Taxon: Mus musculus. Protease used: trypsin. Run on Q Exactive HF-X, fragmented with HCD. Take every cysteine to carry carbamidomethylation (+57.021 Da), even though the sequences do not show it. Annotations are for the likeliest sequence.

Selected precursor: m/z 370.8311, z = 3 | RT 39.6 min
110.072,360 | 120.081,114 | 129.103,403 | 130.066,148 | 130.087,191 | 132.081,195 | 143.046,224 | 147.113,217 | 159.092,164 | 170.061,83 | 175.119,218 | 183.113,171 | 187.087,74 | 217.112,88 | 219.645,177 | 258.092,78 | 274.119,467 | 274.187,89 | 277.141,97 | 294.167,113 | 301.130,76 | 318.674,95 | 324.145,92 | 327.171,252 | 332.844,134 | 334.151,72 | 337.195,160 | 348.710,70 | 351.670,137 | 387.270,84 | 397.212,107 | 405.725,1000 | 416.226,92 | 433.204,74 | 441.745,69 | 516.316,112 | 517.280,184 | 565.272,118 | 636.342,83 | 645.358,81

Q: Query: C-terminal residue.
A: R, that is, arginine.

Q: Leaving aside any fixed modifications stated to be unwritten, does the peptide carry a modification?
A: No modification to report.

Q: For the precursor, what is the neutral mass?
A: From (m/z − 1.00728) × 3 we get 1109.471 Da.

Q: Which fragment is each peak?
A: imm(H) 110.072; imm(F) 120.081; y1 175.119; y5²⁺ 351.670; y6²⁺ 433.204; y4 565.272

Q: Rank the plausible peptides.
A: NMYHQFDR
Confidence: 98%

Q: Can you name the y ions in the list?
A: y1, y4, y5 and y6.

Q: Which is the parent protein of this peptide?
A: Phosphatidylinositol-3,5-bisphosphate 3-phosphatase MTMR6 (Mtmr6, Q8VE11), residues 497 to 504.

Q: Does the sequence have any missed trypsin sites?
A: Count: 0.